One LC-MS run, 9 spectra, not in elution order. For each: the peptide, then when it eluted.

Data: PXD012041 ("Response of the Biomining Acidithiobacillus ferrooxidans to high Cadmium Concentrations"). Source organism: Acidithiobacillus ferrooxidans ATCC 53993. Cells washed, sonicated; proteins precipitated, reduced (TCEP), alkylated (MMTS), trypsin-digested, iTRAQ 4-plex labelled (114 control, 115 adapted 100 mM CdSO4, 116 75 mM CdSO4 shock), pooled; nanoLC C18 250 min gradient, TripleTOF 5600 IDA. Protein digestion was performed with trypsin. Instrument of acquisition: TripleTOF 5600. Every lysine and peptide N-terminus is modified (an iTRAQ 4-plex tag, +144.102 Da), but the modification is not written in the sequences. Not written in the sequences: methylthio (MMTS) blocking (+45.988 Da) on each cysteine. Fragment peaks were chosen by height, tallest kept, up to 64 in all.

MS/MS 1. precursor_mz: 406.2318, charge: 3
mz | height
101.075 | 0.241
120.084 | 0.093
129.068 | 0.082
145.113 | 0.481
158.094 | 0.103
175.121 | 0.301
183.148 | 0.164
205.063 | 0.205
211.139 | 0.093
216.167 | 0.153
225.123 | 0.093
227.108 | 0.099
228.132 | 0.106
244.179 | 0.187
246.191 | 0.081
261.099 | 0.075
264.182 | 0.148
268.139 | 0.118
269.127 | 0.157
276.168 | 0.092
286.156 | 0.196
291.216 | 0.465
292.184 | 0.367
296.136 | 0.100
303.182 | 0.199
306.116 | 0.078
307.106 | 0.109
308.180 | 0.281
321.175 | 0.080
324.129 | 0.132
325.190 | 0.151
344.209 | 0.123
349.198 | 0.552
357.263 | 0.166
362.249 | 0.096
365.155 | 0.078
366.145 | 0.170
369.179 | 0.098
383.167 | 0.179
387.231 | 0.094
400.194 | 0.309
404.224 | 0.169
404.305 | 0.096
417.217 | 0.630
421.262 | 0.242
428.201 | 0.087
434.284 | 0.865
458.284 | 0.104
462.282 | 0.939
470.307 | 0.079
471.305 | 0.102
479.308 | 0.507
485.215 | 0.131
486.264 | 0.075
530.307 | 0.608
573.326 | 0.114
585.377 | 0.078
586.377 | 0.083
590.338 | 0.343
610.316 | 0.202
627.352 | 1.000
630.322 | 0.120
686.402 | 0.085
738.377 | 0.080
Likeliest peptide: FGLQPLNQR, probability 99%
Identified fragments: y1-NH3+ 158.09 | y1+ 175.12 | int(LN) 228.13 | a1+ 264.18 | y2-NH3+ 286.16 | y2+ 303.18 | b2+ 349.20 | y3-NH3+ 400.19 | y3+ 417.22 | a3+ 434.28 | b3+ 462.28 | y4+ 530.31 | b4-NH3+ 573.33 | b4+ 590.34 | y5+ 627.35 | y6-NH3+ 738.38
Recorded at 72.7 min

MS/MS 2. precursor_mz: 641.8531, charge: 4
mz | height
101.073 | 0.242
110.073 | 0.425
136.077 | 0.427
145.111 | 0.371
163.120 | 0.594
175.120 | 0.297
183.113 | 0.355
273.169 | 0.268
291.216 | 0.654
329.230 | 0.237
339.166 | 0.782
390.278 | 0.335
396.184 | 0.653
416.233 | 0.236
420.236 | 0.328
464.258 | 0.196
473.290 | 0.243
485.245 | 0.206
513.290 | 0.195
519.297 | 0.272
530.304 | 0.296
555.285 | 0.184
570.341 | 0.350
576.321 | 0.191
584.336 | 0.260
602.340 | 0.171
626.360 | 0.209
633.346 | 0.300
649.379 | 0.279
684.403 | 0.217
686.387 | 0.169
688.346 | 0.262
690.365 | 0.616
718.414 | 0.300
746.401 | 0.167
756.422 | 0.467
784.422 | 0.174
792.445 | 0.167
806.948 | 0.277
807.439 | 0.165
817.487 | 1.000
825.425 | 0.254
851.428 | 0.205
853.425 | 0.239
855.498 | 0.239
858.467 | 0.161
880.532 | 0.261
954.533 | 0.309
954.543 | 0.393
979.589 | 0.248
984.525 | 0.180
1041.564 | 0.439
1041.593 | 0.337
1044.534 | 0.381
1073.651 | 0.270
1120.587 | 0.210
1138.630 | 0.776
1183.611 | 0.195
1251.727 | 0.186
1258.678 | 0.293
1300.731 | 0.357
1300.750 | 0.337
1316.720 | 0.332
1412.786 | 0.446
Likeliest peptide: QFVGGGYVTVLVRGETGAVNAAVR, probability 99%
Identified fragments: Imm-Y 136.08 | y1+ 175.12 | b1+ 273.17 | b2+ 420.24 | b3+ 519.30 | y5+ 530.30 | b4+ 576.32 | b5+ 633.35 | b6+ 690.37 | y15++ 756.42 | y16++ 806.95 | b7+ 853.43 | y9+ 858.47 | y11+ 1044.53 | y12-NH3+ 1183.61 | y14+ 1412.79
Recorded at 126.0 min

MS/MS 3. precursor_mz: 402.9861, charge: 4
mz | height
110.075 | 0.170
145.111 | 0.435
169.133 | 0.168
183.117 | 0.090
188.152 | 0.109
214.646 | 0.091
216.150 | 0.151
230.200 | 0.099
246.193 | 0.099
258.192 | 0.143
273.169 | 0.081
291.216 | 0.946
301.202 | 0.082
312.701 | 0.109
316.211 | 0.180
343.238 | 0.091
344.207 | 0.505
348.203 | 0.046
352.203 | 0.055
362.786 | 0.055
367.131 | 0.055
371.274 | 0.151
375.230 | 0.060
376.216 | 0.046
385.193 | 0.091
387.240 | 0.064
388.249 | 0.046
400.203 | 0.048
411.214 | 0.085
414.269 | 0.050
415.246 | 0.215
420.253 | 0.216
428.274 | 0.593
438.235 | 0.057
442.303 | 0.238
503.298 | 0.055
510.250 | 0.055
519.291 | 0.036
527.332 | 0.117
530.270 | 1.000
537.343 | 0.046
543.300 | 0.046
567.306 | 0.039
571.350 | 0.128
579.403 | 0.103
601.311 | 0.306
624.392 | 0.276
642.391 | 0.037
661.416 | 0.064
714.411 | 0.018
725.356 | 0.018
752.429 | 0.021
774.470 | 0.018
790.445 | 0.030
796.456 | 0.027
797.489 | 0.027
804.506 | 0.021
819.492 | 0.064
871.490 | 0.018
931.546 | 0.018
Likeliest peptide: AGAADALVTAPVHK, probability 99%
Identified fragments: Imm-H 110.08 | cleaved tag 145.11 | a1+ 188.15 | b1+ 216.15 | b2+ 273.17 | y1+ 291.22 | y4++ 312.70 | a3+ 316.21 | b3+ 344.21 | b4+ 415.25 | y2+ 428.27 | b5+ 530.27 | b6+ 601.31 | y4+ 624.39
Recorded at 64.0 min

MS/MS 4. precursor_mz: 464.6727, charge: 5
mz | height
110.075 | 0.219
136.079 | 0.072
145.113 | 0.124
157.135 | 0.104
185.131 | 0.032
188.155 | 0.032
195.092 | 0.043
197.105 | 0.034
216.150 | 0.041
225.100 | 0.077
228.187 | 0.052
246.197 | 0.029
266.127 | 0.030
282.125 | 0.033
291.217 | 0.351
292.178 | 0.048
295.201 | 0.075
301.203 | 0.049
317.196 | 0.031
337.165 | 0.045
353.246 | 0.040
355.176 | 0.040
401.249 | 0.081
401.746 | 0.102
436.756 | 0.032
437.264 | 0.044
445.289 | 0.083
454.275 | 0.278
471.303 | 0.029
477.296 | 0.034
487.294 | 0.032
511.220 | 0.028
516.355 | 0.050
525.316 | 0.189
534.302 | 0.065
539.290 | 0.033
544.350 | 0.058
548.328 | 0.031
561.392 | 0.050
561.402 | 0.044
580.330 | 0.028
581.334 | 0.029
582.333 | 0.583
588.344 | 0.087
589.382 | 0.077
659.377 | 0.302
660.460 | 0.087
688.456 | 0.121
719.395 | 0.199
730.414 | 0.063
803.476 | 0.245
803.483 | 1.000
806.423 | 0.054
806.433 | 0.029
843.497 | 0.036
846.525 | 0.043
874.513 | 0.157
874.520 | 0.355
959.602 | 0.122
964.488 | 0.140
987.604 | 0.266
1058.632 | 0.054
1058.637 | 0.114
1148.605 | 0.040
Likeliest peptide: ATKVDALAIAIGTSHGAYK, probability 99%
Identified fragments: a1+ 188.16 | b1+ 216.15 | y1+ 291.22 | b3++ 295.20 | b2+ 317.20 | y2+ 454.28 | int(KVD) 487.29 | y3+ 525.32 | y9++ 539.29 | a3+ 561.39 | y4+ 582.33 | int(TKVD) 588.34 | b3+ 589.38 | a4+ 660.46 | b4+ 688.46 | y5+ 719.40 | b5+ 803.48 | y6+ 806.42 | a6+ 846.53 | b6+ 874.52 | a7+ 959.60 | y8+ 964.49 | b7+ 987.60 | b8+ 1058.64 | y10+ 1148.61
Recorded at 94.1 min

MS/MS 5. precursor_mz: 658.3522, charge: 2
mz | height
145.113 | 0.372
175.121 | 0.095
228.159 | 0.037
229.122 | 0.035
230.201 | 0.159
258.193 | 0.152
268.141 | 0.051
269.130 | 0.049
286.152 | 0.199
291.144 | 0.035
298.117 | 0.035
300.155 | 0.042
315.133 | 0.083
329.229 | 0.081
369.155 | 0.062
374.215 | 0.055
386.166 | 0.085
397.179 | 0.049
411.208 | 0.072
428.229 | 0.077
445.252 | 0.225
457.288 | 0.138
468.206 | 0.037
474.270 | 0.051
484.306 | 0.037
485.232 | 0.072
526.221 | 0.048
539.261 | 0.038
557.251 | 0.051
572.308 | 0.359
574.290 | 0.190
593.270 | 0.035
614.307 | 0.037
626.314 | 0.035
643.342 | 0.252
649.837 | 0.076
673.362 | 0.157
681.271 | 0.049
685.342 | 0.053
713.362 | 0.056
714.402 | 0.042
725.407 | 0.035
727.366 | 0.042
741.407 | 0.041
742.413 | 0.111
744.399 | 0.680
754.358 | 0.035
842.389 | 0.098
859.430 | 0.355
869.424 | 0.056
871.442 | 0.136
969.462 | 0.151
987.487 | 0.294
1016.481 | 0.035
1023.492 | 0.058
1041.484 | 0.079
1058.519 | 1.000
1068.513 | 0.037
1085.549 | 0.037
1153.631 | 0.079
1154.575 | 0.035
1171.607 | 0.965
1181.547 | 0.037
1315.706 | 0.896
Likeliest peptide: IAQDAVEAAQR, probability 99%
Identified fragments: y1+ 175.12 | a1+ 230.20 | b1+ 258.19 | y2-NH3+ 286.15 | int(AVE) 300.16 | b2+ 329.23 | y3+ 374.22 | int(AQDA) 386.17 | y4-NH3+ 428.23 | y4+ 445.25 | b3+ 457.29 | y9-H2O++ 485.23 | b4+ 572.31 | y5+ 574.29 | b5+ 643.34 | prec-NH3++ 649.84 | y6+ 673.36 | b6-NH3+ 725.41 | y7-NH3+ 727.37 | b6+ 742.41 | y7+ 744.40 | y8-NH3+ 842.39 | y8+ 859.43 | y9-H2O+ 969.46 | y9+ 987.49 | y10-NH3+ 1041.48 | y10+ 1058.52 | prec+ 1315.71
Recorded at 53.5 min

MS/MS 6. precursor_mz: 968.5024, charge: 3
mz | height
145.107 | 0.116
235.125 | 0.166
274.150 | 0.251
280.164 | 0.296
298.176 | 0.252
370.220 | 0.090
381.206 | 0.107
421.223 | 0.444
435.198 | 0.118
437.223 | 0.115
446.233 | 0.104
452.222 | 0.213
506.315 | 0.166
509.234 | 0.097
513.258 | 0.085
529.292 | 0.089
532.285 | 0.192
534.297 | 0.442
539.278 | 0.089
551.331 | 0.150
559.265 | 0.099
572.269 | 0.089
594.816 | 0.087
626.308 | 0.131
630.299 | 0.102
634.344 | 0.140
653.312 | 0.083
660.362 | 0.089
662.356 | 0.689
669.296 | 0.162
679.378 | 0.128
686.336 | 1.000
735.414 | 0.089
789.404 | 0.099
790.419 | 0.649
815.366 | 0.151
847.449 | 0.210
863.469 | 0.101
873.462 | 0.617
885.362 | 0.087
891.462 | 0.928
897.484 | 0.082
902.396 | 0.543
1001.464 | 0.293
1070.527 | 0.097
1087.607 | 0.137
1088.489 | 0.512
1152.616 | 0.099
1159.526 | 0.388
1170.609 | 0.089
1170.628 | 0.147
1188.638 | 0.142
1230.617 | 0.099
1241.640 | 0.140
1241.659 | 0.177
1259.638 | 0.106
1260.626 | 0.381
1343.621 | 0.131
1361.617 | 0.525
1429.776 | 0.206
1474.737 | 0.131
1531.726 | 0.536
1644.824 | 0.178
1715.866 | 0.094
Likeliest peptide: EFLQQTPVTALGLTTASVSEPHGYGR, probability 99%
Identified fragments: cleaved tag 145.11 | b1+ 274.15 | int(TPV-H2O) 280.16 | int(TPV) 298.18 | b2+ 421.22 | y4-NH3+ 435.20 | y4+ 452.22 | a3+ 506.32 | b3+ 534.30 | y5-NH3+ 572.27 | b4+ 662.36 | y6-NH3+ 669.30 | y6+ 686.34 | b5+ 790.42 | y7+ 815.37 | a6+ 863.47 | b6-H2O+ 873.46 | y8-NH3+ 885.36 | b6+ 891.46 | y8+ 902.40 | y9+ 1001.46 | b8+ 1087.61 | y10+ 1088.49 | y11+ 1159.53 | b9-H2O+ 1170.63 | b9+ 1188.64 | b10-H2O+ 1241.66 | y13-H2O+ 1343.62 | y13+ 1361.62 | b12+ 1429.78 | y14+ 1474.74 | y15+ 1531.73 | y16+ 1644.82 | y17+ 1715.87
Recorded at 128.7 min

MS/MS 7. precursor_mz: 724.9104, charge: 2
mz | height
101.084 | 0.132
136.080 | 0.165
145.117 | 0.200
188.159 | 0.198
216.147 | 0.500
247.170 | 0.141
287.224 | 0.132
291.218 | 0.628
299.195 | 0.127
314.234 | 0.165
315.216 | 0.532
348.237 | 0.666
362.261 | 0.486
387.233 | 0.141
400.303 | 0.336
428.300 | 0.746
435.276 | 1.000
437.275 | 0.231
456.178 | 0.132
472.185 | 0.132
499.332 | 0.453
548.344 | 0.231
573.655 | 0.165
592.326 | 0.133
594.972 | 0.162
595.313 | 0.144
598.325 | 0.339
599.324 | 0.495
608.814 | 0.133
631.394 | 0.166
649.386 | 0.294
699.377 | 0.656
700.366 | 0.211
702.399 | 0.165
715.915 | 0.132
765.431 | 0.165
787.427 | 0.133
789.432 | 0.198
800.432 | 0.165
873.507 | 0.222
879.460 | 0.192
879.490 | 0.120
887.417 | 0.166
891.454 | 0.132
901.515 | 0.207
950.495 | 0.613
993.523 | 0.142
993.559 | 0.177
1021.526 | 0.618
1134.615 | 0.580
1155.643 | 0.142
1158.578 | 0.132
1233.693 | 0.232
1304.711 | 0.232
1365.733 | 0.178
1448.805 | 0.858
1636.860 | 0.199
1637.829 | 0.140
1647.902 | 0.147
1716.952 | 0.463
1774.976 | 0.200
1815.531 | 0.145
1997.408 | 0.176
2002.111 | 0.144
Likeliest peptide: AVLAADDTSVAK, probability 99%
Identified fragments: b1+ 216.15 | a2+ 287.22 | y1+ 291.22 | b2+ 315.22 | a3+ 400.30 | b3+ 428.30 | b4+ 499.33 | y5-H2O+ 631.39 | prec-H2O++ 715.92 | b7+ 800.43 | y7+ 879.46 | y8+ 950.50 | y9+ 1021.53 | y10+ 1134.62 | y11+ 1233.69
Recorded at 55.9 min

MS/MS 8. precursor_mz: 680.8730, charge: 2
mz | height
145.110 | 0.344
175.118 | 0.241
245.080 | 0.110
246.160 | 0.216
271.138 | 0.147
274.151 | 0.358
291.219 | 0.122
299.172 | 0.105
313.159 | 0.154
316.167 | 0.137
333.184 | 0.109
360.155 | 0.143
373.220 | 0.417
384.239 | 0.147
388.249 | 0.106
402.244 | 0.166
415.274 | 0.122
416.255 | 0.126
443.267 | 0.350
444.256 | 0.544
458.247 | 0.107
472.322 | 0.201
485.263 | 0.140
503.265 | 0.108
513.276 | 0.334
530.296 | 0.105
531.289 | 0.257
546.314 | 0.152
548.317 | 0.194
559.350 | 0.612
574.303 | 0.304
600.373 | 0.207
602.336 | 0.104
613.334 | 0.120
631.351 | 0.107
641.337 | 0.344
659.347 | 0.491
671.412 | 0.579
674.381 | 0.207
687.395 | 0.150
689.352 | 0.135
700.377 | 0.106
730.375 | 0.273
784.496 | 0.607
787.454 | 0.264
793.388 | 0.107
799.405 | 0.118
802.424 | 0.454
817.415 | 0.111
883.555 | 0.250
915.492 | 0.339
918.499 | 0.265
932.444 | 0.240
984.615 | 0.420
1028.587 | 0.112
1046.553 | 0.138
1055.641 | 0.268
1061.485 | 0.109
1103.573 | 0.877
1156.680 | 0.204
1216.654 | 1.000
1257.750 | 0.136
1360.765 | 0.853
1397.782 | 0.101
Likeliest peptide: LGQMIDLLSAR, probability 90%
Identified fragments: y1+ 175.12 | y2+ 246.16 | y3-NH3+ 316.17 | y3+ 333.18 | int(MID) 360.16 | a3+ 415.27 | b3+ 443.27 | a4+ 546.31 | y5+ 559.35 | b4+ 574.30 | y6+ 674.38 | b5+ 687.40 | y7+ 787.45 | b6+ 802.42 | b7+ 915.49 | y8+ 918.50 | b8+ 1028.59 | y9+ 1046.55 | y10+ 1103.57 | prec+ 1360.77
Recorded at 133.2 min

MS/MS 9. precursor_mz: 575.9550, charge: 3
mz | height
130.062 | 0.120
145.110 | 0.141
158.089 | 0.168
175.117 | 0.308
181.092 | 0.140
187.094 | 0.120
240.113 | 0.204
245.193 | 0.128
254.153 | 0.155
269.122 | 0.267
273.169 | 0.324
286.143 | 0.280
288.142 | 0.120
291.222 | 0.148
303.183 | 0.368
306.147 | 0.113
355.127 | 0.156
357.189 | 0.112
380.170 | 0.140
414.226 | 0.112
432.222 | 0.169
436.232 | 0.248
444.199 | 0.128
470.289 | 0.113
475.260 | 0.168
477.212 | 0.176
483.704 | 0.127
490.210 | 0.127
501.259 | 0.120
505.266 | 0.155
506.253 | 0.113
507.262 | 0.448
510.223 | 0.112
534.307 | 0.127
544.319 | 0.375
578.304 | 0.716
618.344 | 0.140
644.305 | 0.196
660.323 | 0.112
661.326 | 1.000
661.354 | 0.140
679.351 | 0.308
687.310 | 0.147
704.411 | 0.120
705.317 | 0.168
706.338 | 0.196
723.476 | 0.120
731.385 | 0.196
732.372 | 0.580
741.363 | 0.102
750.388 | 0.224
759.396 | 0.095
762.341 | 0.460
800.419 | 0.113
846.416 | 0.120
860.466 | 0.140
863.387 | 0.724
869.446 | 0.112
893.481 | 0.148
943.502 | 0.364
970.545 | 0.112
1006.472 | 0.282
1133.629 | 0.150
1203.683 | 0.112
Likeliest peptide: QYAATALTGEGSEQR, probability 99%
Identified fragments: cleaved tag 145.11 | y1-NH3+ 158.09 | y1+ 175.12 | b1+ 273.17 | y2+ 303.18 | int(YAA) 306.15 | y3+ 432.22 | b2+ 436.23 | b3+ 507.26 | b4+ 578.30 | b5-H2O+ 661.35 | b5+ 679.35 | y6-H2O+ 687.31 | y6+ 705.32 | b6-H2O+ 732.37 | b6+ 750.39 | y7+ 762.34 | y8+ 863.39
Recorded at 49.7 min